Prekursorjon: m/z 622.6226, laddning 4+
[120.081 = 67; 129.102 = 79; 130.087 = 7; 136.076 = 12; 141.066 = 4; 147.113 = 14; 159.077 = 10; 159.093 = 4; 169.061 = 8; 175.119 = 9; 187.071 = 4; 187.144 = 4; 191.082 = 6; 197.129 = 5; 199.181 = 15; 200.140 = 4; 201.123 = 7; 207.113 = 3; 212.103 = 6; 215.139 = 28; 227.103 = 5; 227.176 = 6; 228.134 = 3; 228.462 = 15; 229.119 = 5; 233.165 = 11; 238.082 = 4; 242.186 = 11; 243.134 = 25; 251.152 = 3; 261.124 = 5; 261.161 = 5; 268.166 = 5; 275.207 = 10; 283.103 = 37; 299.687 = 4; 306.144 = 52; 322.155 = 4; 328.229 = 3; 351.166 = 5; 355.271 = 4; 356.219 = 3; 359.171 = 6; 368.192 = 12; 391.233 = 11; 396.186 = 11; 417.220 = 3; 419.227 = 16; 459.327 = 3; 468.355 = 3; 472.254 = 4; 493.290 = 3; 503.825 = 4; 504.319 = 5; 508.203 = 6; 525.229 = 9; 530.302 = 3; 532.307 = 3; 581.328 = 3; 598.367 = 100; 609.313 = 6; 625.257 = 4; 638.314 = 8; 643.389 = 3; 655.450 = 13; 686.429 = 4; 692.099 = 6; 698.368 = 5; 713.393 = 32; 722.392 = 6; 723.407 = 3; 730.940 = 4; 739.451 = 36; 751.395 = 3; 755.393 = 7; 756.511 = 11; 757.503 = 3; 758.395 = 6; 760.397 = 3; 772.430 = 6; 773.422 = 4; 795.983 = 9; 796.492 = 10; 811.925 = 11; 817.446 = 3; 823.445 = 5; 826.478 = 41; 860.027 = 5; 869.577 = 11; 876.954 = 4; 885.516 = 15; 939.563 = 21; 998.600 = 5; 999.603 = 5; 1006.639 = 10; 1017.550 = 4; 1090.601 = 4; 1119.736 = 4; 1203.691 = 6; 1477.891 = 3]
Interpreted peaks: y1 at 147.113, y2 at 275.207, y4 at 459.327, y6 at 655.450, y6 2+ at 328.229, y8 at 869.577, y9 at 1006.639, y9 2+ at 503.825, y10 at 1119.736, y13 at 1477.891, y13 2+ at 739.451, y14 2+ at 795.983, y15 2+ at 860.027, y18 3+ at 692.099, b2 at 187.071, y1-H2O at 129.102, y1-NH3 at 130.087, y13-NH3 2+ at 730.940, b2-H2O at 169.061, b3-H2O at 283.103, b4-H2O at 396.186, b5-H2O at 525.229, b6-H2O at 638.314, b7-H2O at 751.395, b10-NH3 at 1090.601, a2 at 159.077, int(PVA) at 268.166, int(LLK) at 355.271, int(LEL) at 356.219, int(PNF) at 359.171, int(LLKI) at 468.355, int(IPNF) at 472.254, int(PNFLH) at 609.313, imm(F) at 120.081
Leading candidate: EGNLELLKIPNFLHLTPVAIKK
Confidence: confident
Intensity explained: 38%
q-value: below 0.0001
Organism: Homo sapiens

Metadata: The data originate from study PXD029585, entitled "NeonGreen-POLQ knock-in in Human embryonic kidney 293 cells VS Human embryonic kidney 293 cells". The sample derives from Homo sapiens. Recorded for this sample: strain: HEK-293T; material: nuclear extract; extract: mNeonGreen-Trap immunoprecipitation. Digestion: trypsin. Mass spectrometer: Orbitrap Exploris 480. Fragmentation method: HCD.